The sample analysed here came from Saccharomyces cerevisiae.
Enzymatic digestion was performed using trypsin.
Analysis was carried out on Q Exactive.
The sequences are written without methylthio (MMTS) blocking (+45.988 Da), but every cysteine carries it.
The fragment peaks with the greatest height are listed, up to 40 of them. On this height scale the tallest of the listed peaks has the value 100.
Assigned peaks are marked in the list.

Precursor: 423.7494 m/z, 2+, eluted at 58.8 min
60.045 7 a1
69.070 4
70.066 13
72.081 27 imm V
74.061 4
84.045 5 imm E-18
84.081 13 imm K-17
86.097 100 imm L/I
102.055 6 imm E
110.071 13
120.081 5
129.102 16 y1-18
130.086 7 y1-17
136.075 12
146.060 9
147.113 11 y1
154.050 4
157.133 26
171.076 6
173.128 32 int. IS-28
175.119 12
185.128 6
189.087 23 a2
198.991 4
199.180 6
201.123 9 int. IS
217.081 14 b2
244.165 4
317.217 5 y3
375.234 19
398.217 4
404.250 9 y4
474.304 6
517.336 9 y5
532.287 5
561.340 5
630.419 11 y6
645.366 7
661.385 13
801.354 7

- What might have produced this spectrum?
  * SEIISAVK - 0.99

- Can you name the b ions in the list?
  b2.